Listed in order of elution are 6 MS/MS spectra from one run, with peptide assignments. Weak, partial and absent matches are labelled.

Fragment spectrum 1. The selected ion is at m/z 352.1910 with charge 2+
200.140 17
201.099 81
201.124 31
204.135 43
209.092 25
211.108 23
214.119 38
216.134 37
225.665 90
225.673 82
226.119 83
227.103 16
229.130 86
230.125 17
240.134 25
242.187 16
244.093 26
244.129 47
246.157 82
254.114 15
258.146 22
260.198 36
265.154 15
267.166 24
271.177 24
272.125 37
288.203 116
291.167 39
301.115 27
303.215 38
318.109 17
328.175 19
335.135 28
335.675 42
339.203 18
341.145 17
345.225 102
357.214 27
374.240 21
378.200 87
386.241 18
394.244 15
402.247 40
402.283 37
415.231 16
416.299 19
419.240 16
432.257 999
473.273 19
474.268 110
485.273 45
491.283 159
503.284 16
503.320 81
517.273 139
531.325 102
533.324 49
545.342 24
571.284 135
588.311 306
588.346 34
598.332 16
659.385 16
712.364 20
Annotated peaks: 246.157 y2, 345.225 y3, 432.257 y4, 531.325 y5, 588.346 y6, 272.125 b3, 229.130 y2-NH3, 415.231 y4-NH3, 254.114 b3-H2O, 341.145 b4-H2O, 244.129 a3, 240.134 internal SVA-H2O, 258.146 internal SVA, 357.214 internal VSVA
Assignment: DGVSVAR (90%)
Calculated mass: 702.3661 Da

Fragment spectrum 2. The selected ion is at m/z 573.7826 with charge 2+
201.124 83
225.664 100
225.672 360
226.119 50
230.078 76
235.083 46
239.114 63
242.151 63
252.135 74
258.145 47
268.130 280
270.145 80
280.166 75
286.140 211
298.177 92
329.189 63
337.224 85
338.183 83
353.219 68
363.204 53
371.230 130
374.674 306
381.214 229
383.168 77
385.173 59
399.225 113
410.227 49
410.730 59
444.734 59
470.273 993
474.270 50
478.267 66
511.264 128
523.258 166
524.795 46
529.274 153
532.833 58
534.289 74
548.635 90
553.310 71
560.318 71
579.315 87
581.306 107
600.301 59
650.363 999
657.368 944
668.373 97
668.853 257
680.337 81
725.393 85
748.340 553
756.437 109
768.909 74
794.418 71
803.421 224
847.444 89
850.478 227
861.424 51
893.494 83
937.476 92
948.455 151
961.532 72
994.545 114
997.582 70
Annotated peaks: 470.273 y4, 748.340 y6, 374.674 y6^2, 861.424 y7, 948.455 y8, 523.258 y9^2, 286.140 b3, 399.225 b4, 553.310 y5-H3PO4, 650.363 y6-H3PO4, 850.478 y8-H3PO4, 474.270 y9-H3PO4^2, 268.130 b3-H2O, 381.214 b4-H2O, 478.267 b5-H2O, 579.315 b6-H3PO4, 258.145 a3, 371.230 a4, 524.795 precursor-H3PO4^2, 201.124 internal SL, 280.166 internal PSL-H2O, 298.177 internal PSL
Assignment: TPSLPT(+79.97)PPTR (98%)
Calculated mass: 1145.5482 Da | Source protein: Microtubule-associated protein tau (MAPT, P10636)

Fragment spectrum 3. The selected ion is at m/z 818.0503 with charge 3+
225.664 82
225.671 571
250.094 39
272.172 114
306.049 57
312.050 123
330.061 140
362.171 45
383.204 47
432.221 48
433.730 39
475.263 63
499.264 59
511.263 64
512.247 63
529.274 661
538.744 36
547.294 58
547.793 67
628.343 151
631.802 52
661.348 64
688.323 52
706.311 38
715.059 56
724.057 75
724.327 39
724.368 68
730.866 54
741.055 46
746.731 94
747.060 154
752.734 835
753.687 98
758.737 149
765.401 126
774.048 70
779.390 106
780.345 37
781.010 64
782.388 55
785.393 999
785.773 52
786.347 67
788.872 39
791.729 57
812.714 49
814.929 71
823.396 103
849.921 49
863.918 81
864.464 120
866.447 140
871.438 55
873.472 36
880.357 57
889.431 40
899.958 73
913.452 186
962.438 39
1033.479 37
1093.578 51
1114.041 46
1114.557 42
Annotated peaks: 432.221 y5, 529.274 y6, 628.343 y7, 765.401 y8, 383.204 y8^2, 866.447 y9, 433.730 y9^2, 1093.578 y11, 547.294 y11^2, 661.348 y13^2, 499.264 b4, 962.438 b16^2, 512.247 y6-NH3, 724.368 y15-H3PO4^2, 889.431 b7-H2O, 1033.479 b9-H3PO4, 688.323 b12-H3PO4^2, 863.918 b15-H3PO4^2, 913.452 b16-H3PO4^2, 785.393 precursor-H3PO4^3, 547.793 y11^2 iso1
Assignment: DRVQS(+79.97)KIGS(+79.97)LDNITHVPGGGNK (90%)
Calculated mass: 2451.1309 Da | Source protein: Microtubule-associated protein tau (MAPT, P10636)

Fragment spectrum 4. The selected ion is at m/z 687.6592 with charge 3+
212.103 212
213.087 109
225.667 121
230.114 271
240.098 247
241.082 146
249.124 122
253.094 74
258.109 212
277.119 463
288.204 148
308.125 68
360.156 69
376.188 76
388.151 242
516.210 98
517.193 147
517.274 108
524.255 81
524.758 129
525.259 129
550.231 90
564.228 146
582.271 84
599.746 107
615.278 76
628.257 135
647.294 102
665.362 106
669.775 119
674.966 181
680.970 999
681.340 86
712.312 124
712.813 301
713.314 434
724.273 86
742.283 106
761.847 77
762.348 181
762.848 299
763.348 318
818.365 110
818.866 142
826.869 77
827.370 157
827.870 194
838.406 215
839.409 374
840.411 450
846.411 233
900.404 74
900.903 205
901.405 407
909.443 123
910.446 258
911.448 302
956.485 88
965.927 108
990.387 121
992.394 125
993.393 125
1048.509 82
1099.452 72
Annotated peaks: 288.204 y2, 665.362 y5, 956.485 y7, 965.927 y15-NH3^2
Assignment: LSNERDDFQYQYVDIR (40%)

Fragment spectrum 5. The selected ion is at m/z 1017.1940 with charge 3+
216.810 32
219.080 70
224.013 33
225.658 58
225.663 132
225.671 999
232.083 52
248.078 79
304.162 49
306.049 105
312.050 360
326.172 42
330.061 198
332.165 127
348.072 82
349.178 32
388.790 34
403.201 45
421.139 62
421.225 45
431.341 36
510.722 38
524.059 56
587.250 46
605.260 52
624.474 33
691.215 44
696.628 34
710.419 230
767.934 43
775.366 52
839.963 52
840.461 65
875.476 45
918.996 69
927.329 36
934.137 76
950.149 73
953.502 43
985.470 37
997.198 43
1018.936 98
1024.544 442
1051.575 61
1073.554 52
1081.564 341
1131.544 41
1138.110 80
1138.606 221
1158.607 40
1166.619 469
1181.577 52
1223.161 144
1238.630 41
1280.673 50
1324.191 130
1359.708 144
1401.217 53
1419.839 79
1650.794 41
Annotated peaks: 304.162 y2, 421.225 y7^2, 1051.575 y9, 1419.839 y12, 710.419 y12^2, 767.934 y13^2, 839.963 y15^2, 875.476 y16^2, 918.996 y17^2, 1024.544 y19^2, 1081.564 y20^2, 1138.110 y21^2, 1166.619 y22^2, 1223.161 y23^2, 1280.673 y24^2, 1324.191 y25^2, 1359.708 y26^2, 332.165 b3, 403.201 b4, 605.260 b6, 775.366 b8, 587.250 b6-H2O, 985.470 b10-NH3, 219.080 internal M(+15.99)A, 421.139 internal M(+15.99)ASD, 840.461 y15^2 iso1
Assignment: AIM(+15.99)ASDLGLNPNSAGSDIRVPLPPLTEER (99%)
Calculated mass: 3048.5550 Da

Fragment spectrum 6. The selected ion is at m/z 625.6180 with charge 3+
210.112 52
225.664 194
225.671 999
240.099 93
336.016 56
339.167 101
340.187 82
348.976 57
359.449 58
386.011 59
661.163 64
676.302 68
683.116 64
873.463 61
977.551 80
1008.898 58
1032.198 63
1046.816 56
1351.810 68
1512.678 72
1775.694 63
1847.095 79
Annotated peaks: no assignments
Assignment: unassigned

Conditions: Peptides were generated by digestion with trypsin. Peptides were fragmented with HCD and the spectra were recorded on Orbitrap Exploris 480.